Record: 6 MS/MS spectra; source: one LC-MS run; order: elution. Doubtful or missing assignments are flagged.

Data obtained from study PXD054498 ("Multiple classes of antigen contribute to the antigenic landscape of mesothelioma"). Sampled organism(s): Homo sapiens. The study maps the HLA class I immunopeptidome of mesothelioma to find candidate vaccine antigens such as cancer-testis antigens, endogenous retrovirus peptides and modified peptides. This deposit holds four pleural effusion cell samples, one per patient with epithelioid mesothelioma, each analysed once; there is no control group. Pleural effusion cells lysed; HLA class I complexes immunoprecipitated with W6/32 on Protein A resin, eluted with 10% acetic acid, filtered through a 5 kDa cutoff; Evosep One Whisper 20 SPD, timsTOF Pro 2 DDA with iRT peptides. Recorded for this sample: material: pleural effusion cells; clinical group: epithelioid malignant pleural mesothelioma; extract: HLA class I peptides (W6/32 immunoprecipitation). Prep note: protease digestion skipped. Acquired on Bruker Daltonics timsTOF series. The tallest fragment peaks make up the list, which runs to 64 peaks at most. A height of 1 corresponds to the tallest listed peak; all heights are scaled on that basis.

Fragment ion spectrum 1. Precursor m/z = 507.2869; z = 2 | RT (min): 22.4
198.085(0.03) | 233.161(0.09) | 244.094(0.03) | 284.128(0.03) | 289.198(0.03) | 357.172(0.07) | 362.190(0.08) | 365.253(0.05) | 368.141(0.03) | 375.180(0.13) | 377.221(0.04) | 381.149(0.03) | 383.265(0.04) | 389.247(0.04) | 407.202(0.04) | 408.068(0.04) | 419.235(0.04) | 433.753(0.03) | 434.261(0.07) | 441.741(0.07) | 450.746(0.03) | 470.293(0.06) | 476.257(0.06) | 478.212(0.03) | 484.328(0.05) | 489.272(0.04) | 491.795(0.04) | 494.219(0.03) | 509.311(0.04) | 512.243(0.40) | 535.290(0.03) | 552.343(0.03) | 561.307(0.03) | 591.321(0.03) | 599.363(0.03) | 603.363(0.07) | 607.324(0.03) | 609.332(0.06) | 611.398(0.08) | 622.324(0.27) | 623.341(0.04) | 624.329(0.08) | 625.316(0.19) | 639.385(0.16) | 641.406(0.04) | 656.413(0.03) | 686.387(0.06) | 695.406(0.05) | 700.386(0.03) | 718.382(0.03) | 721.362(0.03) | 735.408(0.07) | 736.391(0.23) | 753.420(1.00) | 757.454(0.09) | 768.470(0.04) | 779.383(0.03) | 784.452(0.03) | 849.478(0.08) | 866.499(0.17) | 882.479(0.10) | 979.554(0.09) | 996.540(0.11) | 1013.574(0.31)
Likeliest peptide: no reliable match

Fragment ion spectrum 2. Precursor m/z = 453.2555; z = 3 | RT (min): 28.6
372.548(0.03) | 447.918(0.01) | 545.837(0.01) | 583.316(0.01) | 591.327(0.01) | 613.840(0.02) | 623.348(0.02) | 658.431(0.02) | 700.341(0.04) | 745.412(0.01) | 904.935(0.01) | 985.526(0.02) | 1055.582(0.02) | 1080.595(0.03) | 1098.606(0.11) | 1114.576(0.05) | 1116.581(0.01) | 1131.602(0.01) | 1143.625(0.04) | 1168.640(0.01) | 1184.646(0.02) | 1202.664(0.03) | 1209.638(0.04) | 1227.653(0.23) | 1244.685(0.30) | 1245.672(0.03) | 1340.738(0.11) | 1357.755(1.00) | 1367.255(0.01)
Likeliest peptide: IEWRDRRITL
Confidence in the match: fair
Could also be: none
Identified fragments: y5 = 658.431, y8+++ = 372.548, y9 = 1244.685, b5 = 700.341, b9++ = 613.840, y8-NH3 = 1098.606, y9-NH3 = 1227.653, b9-NH3 = 1209.638, p = 1357.755, y9 isotope = 1245.672

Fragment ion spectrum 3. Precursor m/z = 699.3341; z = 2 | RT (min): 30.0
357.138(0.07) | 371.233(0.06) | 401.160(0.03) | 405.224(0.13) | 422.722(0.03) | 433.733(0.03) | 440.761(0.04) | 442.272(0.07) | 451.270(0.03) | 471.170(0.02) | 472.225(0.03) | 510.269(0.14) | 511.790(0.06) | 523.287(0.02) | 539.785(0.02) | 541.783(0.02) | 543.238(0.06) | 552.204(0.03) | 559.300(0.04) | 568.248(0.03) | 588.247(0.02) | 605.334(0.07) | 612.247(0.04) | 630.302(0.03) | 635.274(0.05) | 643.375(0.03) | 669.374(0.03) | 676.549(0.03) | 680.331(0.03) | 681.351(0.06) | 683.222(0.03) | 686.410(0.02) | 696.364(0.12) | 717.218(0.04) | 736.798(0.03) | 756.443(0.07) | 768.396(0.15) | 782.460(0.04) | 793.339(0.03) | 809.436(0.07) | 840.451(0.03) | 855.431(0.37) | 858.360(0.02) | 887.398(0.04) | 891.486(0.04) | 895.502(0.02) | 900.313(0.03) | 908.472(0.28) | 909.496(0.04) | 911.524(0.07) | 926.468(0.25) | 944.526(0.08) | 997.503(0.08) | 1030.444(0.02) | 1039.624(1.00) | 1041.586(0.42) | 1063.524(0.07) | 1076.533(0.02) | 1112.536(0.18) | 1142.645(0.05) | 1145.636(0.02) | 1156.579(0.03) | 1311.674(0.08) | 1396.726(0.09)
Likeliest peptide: unassigned

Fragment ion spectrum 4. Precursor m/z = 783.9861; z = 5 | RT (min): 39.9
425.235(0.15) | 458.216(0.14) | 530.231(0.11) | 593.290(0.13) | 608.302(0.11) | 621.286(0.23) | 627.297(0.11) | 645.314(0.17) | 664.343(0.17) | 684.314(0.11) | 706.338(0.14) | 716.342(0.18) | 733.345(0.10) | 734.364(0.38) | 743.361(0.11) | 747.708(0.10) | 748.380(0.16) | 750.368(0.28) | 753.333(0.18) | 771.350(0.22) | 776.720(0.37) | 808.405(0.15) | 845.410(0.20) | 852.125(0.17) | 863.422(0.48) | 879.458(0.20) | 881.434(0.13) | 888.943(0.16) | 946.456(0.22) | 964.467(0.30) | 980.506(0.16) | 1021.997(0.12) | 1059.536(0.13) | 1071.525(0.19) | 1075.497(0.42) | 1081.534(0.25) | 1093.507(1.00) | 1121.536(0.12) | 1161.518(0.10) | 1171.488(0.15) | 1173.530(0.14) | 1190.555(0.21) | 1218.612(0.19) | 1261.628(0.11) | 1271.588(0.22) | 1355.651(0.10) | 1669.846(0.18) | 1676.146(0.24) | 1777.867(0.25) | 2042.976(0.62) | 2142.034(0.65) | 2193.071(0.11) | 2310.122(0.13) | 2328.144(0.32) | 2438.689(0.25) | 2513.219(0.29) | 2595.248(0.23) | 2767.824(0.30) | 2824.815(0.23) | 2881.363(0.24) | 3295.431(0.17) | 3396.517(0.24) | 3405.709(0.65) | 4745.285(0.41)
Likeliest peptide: none found

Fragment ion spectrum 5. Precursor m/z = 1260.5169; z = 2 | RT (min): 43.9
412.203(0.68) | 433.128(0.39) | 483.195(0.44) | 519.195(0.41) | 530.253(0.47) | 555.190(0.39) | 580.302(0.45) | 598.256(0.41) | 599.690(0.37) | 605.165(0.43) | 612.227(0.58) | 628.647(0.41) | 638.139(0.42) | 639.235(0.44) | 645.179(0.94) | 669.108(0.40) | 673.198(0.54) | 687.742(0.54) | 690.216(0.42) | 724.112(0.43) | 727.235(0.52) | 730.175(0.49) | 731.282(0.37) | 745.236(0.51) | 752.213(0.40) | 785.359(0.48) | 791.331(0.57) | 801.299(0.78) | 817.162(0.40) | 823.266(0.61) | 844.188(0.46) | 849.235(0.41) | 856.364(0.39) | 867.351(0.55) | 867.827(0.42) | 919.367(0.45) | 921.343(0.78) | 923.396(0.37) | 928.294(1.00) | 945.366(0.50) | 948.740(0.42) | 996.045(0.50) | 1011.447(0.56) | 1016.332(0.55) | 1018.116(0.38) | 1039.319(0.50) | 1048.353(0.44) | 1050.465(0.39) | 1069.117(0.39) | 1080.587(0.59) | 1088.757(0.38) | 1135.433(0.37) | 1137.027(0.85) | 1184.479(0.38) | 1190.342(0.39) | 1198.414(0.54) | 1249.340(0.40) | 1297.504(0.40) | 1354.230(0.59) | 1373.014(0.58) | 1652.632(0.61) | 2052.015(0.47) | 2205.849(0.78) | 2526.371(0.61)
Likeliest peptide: none found

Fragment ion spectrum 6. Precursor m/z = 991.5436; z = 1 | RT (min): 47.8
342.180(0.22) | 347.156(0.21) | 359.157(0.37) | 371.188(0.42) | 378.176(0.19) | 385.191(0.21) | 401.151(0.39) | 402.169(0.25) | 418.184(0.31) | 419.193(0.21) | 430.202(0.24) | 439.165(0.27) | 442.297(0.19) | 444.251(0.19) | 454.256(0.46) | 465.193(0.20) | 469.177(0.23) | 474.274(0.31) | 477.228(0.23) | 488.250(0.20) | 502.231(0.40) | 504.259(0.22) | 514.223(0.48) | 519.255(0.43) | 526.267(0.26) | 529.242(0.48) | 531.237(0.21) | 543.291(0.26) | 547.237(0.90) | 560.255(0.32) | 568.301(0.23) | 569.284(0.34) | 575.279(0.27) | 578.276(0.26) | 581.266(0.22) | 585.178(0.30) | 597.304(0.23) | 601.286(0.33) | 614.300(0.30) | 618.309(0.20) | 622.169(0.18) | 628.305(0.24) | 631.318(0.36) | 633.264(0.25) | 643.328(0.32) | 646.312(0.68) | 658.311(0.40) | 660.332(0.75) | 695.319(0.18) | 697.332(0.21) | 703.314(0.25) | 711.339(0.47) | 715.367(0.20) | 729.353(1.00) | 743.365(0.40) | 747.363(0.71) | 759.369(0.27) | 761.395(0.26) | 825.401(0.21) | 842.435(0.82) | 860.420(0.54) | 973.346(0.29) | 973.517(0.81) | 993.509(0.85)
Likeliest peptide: VEAAFQTIL
Confidence in the match: good
Could also be: none
Modified residues: none | Chemical formula: C46H74N10O14 | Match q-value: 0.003
Identified fragments: y4 = 474.274, b4 = 371.188, b6 = 646.312, b7 = 747.363, b8 = 860.420, b6-H2O = 628.305, b7-H2O = 729.353, b8-H2O = 842.435, a6 = 618.309, p-H2O = 973.517, internal EAAF = 419.193